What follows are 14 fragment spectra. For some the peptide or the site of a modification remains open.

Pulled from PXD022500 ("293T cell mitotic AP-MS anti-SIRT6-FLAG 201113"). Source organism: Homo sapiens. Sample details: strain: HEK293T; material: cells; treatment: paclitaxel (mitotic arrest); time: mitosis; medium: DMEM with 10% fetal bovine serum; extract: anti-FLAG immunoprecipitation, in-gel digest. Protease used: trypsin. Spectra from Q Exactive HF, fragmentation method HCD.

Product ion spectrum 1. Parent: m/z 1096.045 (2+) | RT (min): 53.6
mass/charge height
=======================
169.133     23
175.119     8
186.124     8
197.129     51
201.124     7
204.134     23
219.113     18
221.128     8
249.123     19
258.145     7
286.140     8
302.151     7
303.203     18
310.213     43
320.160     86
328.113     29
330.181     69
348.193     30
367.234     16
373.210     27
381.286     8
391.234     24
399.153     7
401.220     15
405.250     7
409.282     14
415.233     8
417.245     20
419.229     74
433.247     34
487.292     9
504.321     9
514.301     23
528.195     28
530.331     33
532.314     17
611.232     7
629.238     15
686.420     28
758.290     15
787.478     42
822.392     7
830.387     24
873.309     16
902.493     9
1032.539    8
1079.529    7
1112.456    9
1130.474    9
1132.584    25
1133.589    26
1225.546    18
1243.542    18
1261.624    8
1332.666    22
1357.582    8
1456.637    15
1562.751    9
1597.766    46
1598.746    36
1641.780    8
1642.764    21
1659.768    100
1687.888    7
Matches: not identified
Neutral mass: 2190.075 Da

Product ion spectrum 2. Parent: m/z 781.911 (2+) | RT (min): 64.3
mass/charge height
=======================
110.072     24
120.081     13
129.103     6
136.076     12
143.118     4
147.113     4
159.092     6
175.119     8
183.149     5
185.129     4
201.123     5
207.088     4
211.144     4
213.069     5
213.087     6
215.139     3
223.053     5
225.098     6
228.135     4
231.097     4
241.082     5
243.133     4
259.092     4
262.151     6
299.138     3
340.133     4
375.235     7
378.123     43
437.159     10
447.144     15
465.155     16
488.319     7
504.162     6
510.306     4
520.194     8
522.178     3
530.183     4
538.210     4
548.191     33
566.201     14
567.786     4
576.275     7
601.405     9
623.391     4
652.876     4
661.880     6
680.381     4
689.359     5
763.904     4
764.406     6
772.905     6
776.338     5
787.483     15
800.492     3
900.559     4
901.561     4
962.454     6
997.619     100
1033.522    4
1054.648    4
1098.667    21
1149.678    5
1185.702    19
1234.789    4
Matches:
  C[Pyro-carbamidomethyl]PHSTPLWLLLSR (0.75)
Neutral mass: 1561.807 Da
Peak assignments: 110.072 (immonium H) | 159.092 (immonium W) | 175.119 (y1) | 183.149 (int PL-CO) | 201.123 (int LS) | 207.088 (int HS-H2O) | 211.144 (int PL) | 213.069 (a2) | 223.053 (b2-H2O) | 225.098 (int HS) | 262.151 (y2) | 375.235 (y3) | 378.123 (b3) | 437.159 (a4) | 447.144 (b4-H2O) | 465.155 (b4) | 488.319 (y4) | 510.306 (int PLWL) | 538.210 (a5) | 548.191 (b5-H2O) | 566.201 (b5) | 601.405 (y5) | 623.391 (int PLWLL) | 652.876 (y11-H2O^2) | 661.880 (y11^2) | 772.905 (precursor-H2O^2) | 776.338 (b7) | 787.483 (y6) | 900.559 (y7) | 901.561 (y7 M+1) | 997.619 (y8) | 1098.667 (y9) | 1185.702 (y10)

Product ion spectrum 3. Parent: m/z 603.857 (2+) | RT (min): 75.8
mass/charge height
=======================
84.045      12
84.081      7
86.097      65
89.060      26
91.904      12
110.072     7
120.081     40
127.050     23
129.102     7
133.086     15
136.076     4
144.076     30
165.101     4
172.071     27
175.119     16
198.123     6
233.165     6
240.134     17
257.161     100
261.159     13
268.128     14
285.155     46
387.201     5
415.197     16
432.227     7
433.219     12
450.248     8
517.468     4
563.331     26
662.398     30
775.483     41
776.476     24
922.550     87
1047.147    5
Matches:
  [Carbamidomethyl]-NLFLVIFQR (0.70)
Neutral mass: 1205.699 Da
Peak assignments: 84.045 (immonium Q-NH3) | 86.097 (immonium L/I) | 120.081 (immonium F) | 144.076 (a1) | 172.071 (b1) | 175.119 (y1) | 233.165 (int LF-CO) | 257.161 (a2) | 261.159 (int LF) | 268.128 (b2-NH3) | 285.155 (b2) | 415.197 (b3-NH3) | 432.227 (b3) | 433.219 (y3-NH3) | 450.248 (y3) | 563.331 (y4) | 662.398 (y5) | 775.483 (y6) | 922.550 (y7)

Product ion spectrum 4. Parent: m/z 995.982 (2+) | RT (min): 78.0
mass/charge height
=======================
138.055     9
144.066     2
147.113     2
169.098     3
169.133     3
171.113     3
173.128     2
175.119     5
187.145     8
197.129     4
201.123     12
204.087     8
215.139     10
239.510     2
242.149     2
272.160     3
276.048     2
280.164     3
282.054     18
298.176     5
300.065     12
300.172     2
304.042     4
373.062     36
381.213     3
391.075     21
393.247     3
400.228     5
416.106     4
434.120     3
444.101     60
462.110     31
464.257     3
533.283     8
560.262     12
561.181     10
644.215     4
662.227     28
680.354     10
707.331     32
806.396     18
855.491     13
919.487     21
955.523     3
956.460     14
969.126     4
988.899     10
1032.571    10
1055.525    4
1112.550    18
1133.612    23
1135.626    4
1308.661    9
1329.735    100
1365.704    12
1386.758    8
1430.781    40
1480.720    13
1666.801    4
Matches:
  C[Pyro-carbamidomethyl]C[Carbamidomethyl]SAVTPVTILVFC[Carbamidomethyl]GPAR (0.90)
Calculated mass: 1989.9475 Da
Share of listed intensity explained: 71%
Source protein: 3'-5' RNA helicase YTHDC2 (YTHDC2, Q9H6S0)
Neutral mass: 1989.949 Da
Peak assignments: 169.098 (int PA) | 169.133 (int PV-CO) | 171.113 (int AV) | 173.128 (int VT-CO) | 175.119 (y1) | 187.145 (int TI-CO) | 197.129 (int PV) | 201.123 (int VT) | 215.139 (int TI) | 272.160 (int AVT) | 276.048 (a2) | 280.164 (int VTP-H2O) | 298.176 (int VTP) | 304.042 (b2) | 373.062 (b3-H2O) | 391.075 (b3) | 400.228 (y4) | 444.101 (b4-H2O) | 462.110 (b4) | 560.262 (y5) | 561.181 (b5) | 644.215 (b6-H2O) | 662.227 (b6) | 707.331 (y6) | 806.396 (y7) | 919.487 (y8) | 1032.571 (y9) | 1133.612 (y10) | 1329.735 (y12) | 1430.781 (y13)

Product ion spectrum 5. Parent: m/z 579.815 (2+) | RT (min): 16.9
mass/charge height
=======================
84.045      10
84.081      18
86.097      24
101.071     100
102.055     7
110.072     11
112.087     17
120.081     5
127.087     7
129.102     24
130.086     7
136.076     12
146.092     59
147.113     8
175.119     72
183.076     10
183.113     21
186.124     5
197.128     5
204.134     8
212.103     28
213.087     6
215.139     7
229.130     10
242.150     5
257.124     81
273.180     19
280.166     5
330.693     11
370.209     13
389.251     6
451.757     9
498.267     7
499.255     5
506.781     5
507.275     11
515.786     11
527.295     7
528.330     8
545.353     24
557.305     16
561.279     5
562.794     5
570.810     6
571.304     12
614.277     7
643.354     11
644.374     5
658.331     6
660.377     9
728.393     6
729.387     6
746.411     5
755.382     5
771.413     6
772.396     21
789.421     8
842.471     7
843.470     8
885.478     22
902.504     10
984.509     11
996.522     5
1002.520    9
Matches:
  [Carbamidomethyl]-AQIEDTLRR (0.90)
Calculated mass: 1157.6153 Da
Share of listed intensity explained: 63%
Source protein: Coiled-coil domain-containing protein 124 (CCDC124, Q96CT7)
Neutral mass: 1157.615 Da
Peak assignments: 84.045 (immonium E-H2O) | 86.097 (immonium L/I) | 101.071 (a1) | 102.055 (immonium E) | 112.087 (immonium R-NH3) | 175.119 (y1) | 197.128 (int TL-H2O) | 215.139 (int TL) | 229.130 (a2) | 242.150 (int QI) | 257.124 (b2) | 273.180 (y4^2) | 330.693 (y5^2) | 370.209 (b3) | 451.757 (y7^2) | 499.255 (b4) | 506.781 (y8-H2O^2) | 507.275 (y8-NH3^2) | 515.786 (y8^2) | 528.330 (y4-NH3) | 545.353 (y4) | 570.810 (precursor-H2O^2) | 571.304 (precursor-NH3^2) | 614.277 (b5) | 643.354 (y5-NH3) | 660.377 (y5) | 771.413 (y6-H2O) | 772.396 (y6-NH3) | 789.421 (y6) | 885.478 (y7-NH3) | 902.504 (y7) | 984.509 (b8)

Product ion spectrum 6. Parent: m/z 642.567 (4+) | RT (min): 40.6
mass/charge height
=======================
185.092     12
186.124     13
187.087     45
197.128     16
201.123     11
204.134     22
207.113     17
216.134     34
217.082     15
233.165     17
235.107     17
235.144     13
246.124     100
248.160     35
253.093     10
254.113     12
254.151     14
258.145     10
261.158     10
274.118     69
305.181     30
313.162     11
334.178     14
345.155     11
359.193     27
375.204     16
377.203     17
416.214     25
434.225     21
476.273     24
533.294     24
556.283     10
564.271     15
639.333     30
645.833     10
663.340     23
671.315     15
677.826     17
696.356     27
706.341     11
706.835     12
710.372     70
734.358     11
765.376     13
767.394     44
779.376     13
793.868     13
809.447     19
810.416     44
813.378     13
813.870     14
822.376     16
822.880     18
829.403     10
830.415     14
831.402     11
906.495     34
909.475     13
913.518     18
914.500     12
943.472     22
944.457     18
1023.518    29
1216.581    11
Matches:
  SWASLFHDSK[Carbamidomethyl]PSSSSPVAYVETK (0.40)
  SWASLFHD[Carbamidomethyl]SKPSSSSPVAYVETK (0.20)
  SWASLFH[Carbamidomethyl]DSKPSSSSPVAYVETK (0.10)
These differ only in where the modification sits.
Neutral mass: 2566.239 Da
Peak assignments for the first candidate: 246.124 (a2) | 248.160 (y2) | 274.118 (b2) | 334.178 (int VAY) | 345.155 (b3) | 359.193 (y3-H2O) | 377.203 (y3) | 476.273 (y4) | 639.333 (y5) | 710.372 (y6) | 765.376 (y21^3) | 809.447 (y7) | 822.376 (b15-H2O^2) | 822.880 (b15-NH3^2) | 829.403 (b7) | 906.495 (y8) | 1216.581 (b10)

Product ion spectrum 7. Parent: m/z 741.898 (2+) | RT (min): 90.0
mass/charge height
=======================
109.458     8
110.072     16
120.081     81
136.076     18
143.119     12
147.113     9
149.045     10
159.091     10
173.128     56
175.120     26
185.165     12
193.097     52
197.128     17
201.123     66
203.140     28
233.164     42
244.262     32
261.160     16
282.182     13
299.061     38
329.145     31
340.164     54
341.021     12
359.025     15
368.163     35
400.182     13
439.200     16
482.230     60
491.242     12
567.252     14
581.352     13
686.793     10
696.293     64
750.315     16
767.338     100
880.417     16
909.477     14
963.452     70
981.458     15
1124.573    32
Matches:
  [Carbamidomethyl]-YFAQEALTVLSLA (0.75)
Neutral mass: 1481.781 Da
Peak assignments: 120.081 (immonium F) | 136.076 (immonium Y) | 173.128 (int TV-CO) | 193.097 (a1) | 201.123 (int TV) | 203.140 (y2) | 329.145 (int AQE) | 340.164 (a2) | 368.163 (b2) | 400.182 (int AQEA) | 439.200 (b3) | 567.252 (b4) | 696.293 (b5) | 750.315 (b6-NH3) | 767.338 (b6) | 880.417 (b7) | 963.452 (b8-H2O) | 981.458 (b8)

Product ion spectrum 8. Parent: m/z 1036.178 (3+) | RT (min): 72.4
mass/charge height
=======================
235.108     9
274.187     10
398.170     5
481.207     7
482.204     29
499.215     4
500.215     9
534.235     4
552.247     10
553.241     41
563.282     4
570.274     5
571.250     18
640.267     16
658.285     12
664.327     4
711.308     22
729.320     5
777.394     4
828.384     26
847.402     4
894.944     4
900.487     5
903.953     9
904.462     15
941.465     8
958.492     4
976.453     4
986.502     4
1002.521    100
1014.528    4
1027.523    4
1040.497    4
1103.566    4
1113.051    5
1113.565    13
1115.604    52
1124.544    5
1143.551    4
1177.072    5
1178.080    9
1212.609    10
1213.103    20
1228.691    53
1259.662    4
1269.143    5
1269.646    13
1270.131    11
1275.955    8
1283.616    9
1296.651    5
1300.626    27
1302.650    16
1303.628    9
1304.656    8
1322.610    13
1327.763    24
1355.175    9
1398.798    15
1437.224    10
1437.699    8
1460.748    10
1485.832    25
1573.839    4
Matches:
  SFYTAIAQAFLSNEKLPNLEC[Carbamidomethyl]IQNANK + a sodium ion in place of a proton (+21.982 Da) (site open) (0.40)
Neutral mass: 3105.512 Da
Peak assignments: 235.108 (b2) | 398.170 (b3) | 481.207 (b4-H2O) | 499.215 (b4) | 552.247 (b5-H2O) | 847.402 (y7) | 894.944 (b16-H2O^2) | 903.953 (b16^2) | 904.462 (b16^2 M+1) | 976.453 (y8) | 1113.051 (y19^2) | 1177.072 (y20^2) | 1212.609 (y21^2) | 1213.103 (y21^2 M+1) | 1269.143 (y22^2) | 1269.646 (y22^2 M+1) | 1283.616 (b12-NH3) | 1300.626 (y11) | 1304.656 (y23^2) | 1355.175 (y24^2)

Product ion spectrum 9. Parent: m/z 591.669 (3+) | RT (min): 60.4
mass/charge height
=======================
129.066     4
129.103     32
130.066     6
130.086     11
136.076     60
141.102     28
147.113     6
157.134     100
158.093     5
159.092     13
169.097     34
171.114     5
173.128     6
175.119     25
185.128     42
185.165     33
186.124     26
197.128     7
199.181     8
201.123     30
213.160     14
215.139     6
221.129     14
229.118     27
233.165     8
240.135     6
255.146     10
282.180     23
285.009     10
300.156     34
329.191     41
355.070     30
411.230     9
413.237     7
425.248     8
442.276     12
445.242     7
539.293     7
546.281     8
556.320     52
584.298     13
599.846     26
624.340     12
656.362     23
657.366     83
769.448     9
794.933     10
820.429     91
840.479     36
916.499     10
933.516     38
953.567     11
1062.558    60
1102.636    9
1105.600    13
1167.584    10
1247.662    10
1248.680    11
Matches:
  AIDLLK[Carbamidomethyl]EIYTNLGPR (0.85)
Calculated mass: 1771.9832 Da
Share of listed intensity explained: 64%
Neutral mass: 1771.985 Da
Peak assignments: 136.076 (immonium Y) | 157.134 (a2) | 158.093 (y1-NH3) | 171.114 (int LG) | 175.119 (y1) | 185.128 (b2) | 201.123 (int ID-CO) | 229.118 (int ID) | 255.146 (y2-NH3) | 300.156 (b3) | 329.191 (y3) | 413.237 (b4) | 425.248 (y4-NH3) | 442.276 (y4) | 539.293 (y5-NH3) | 556.320 (y5) | 624.340 (y10^2) | 657.366 (y6) | 794.933 (y13^2) | 820.429 (y7) | 840.479 (b7) | 916.499 (y8-NH3) | 933.516 (y8) | 953.567 (b8) | 1062.558 (y9) | 1247.662 (y10)

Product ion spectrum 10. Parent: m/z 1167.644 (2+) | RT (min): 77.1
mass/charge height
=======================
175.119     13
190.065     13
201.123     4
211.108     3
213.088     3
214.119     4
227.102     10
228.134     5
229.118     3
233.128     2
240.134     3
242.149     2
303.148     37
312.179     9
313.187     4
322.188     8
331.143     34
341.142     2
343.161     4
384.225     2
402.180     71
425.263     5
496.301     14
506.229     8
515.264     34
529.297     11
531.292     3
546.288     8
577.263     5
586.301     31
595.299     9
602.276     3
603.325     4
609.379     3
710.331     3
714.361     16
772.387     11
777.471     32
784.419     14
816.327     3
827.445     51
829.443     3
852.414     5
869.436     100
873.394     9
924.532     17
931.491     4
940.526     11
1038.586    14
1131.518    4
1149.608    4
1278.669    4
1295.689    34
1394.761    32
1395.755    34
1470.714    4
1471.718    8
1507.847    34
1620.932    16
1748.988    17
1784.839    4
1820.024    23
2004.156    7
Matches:
  [Carbamidomethyl]-C[Carbamidomethyl]IALAQLLVEQNFPAIAIHR (0.75)
Neutral mass: 2333.273 Da
Peak assignments: 175.119 (y1) | 190.065 (a1) | 201.123 (int VE-CO) | 211.108 (int VE-H2O) | 229.118 (int VE) | 242.149 (int QL) | 303.148 (a2) | 312.179 (y2) | 313.187 (int LAQ) | 322.188 (int AIH) | 331.143 (b2) | 384.225 (int ALAQ) | 402.180 (b3) | 425.263 (y3) | 496.301 (y4) | 515.264 (b4) | 586.301 (b5) | 609.379 (y5) | 714.361 (b6) | 777.471 (y7) | 827.445 (b7) | 924.532 (y8) | 940.526 (b8) | 1038.586 (y9) | 1149.608 (y10-NH3) | 1295.689 (y11) | 1394.761 (y12) | 1395.755 (y12 M+1) | 1507.847 (y13) | 1620.932 (y14) | 1748.988 (y15) | 1820.024 (y16) | 2004.156 (y18)

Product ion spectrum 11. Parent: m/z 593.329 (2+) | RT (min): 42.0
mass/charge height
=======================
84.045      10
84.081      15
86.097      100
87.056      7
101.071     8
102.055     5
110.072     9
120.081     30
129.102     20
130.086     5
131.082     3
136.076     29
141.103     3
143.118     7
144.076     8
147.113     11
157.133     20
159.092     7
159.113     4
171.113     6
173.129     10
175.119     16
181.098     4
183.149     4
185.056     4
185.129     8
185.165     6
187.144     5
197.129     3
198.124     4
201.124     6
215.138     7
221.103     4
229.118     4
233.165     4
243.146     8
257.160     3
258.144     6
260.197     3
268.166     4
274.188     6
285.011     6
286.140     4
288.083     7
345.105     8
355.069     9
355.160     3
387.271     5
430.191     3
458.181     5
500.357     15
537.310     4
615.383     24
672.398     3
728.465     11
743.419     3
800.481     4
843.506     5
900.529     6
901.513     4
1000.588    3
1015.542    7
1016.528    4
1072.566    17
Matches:
  LGDD[Carbamidomethyl]IDLIVR (0.65)
  LGD[Carbamidomethyl]DIDLIVR (0.05)
These differ only in where the modification sits.
Neutral mass: 1184.643 Da
Peak assignments for the first candidate: 86.097 (immonium L/I) | 143.118 (a2) | 171.113 (b2) | 175.119 (y1) | 201.124 (int ID-CO) | 229.118 (int ID) | 257.160 (y2-NH3) | 258.144 (a3) | 274.188 (y2) | 286.140 (b3) | 288.083 (int DD[Carbamidomethyl]) | 345.105 (int GDD[Carbamidomethyl]) | 387.271 (y3) | 500.357 (y4) | 615.383 (y5) | 728.465 (y6) | 1015.542 (y8) | 1072.566 (y9)

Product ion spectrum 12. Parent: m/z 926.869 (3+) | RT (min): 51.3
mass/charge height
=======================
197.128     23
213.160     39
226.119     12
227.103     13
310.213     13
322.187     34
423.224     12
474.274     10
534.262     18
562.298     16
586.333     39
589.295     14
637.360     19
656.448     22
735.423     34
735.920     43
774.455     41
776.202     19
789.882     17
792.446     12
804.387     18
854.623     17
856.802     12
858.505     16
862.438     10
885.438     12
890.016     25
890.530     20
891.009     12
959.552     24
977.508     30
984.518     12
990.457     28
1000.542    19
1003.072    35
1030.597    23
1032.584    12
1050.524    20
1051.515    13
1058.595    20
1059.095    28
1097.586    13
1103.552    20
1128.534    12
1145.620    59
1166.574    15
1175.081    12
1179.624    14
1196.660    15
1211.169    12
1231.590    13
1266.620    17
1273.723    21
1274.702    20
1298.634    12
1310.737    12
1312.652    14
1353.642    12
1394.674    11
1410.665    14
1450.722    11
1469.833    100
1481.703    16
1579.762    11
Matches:
  IVFTK[Carbamidomethyl]QPEPVIPVKDATSDLAIIAR (0.70)
Neutral mass: 2777.585 Da
Peak assignments: 197.128 (int PV) | 213.160 (b2) | 226.119 (int QP) | 227.103 (int PE) | 310.213 (int PVI) | 423.224 (int PEPV) | 562.298 (int FTK[Carbamidomethyl]Q) | 637.360 (y12^2) | 656.448 (y6) | 735.423 (y14^2) | 735.920 (y14^2 M+1) | 774.455 (b6) | 858.505 (y8) | 890.016 (y17^2) | 959.552 (y9) | 1000.542 (b8) | 1003.072 (y19^2) | 1030.597 (y10) | 1058.595 (y20-NH3^2) | 1059.095 (y20-NH3^2 M+1) | 1097.586 (b9) | 1145.620 (y11) | 1196.660 (b10) | 1273.723 (y12) | 1274.702 (y23-H2O^2) | 1469.833 (y14)

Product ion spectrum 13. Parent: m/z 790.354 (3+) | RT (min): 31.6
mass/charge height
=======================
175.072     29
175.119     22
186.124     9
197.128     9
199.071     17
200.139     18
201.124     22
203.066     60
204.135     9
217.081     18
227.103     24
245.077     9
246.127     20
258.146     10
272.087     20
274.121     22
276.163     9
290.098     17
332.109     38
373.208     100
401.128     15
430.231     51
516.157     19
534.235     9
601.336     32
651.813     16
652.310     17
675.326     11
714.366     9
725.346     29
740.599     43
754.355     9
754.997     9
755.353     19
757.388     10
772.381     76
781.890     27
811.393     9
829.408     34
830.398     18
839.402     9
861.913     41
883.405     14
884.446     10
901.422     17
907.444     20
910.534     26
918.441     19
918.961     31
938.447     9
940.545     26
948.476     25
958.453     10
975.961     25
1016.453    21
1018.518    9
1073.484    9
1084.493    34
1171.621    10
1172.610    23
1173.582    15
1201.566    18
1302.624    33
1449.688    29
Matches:
  SDSEDIC[Carbamidomethyl]LFTK[Carbamidomethyl]DEPNSTPEK (0.60)
  SDSEDIC[Carbamidomethyl]LFTKD[Carbamidomethyl]EPNSTPEK (0.10)
These differ only in where the modification sits.
Neutral mass: 2368.040 Da
Peak assignments for the first candidate: 175.072 (a2) | 199.071 (int SE-H2O) | 203.066 (b2) | 217.081 (int SE) | 227.103 (int EP) | 245.077 (int ED) | 246.127 (int IC[Carbamidomethyl]-CO) | 258.146 (y2-H2O) | 272.087 (b3-H2O) | 274.121 (int IC[Carbamidomethyl]) | 290.098 (b3) | 332.109 (int DSE) | 373.208 (y3) | 401.128 (b4-H2O) | 516.157 (b5-H2O) | 651.813 (y11^2) | 652.310 (y11^2 M+1) | 675.326 (y6) | 725.346 (y12^2) | 755.353 (y7-NH3) | 772.381 (y7) | 781.890 (y13^2) | 901.422 (y8) | 918.441 (y15^2) | 975.961 (y16^2) | 1016.453 (y9) | 1201.566 (y10) | 1302.624 (y11) | 1449.688 (y12)

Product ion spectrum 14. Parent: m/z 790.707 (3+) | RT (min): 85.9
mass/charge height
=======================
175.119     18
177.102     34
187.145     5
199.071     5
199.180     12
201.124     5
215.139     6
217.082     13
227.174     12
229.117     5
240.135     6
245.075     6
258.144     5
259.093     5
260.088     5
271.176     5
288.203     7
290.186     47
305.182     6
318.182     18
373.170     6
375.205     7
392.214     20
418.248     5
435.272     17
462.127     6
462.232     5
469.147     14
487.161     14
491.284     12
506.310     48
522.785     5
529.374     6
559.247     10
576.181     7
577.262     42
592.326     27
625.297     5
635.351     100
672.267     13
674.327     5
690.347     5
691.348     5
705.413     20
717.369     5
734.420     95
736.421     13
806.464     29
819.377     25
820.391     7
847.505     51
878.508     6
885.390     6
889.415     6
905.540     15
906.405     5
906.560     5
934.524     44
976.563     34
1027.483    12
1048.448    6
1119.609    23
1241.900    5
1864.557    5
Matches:
  [Carbamidomethyl]-FLGSDLESEDDEELVEAFLR (0.75)
Neutral mass: 2369.099 Da
Peak assignments: 175.119 (y1) | 177.102 (a1) | 199.071 (int ES-H2O) | 201.124 (int DL-CO) | 217.082 (int ES) | 229.117 (int DL) | 240.135 (int LGS-H2O) | 245.075 (int ED) | 258.144 (int LGS) | 259.093 (int EE) | 260.088 (int GSD) | 271.176 (y2-NH3) | 288.203 (y2) | 290.186 (a2) | 318.182 (b2) | 373.170 (int LGSD) | 375.205 (b3) | 418.248 (y3-NH3) | 435.272 (y3) | 462.232 (b4) | 506.310 (y4) | 559.247 (b5-H2O) | 577.262 (b5) | 635.351 (y5) | 690.347 (b6) | 734.420 (y6) | 847.505 (y7)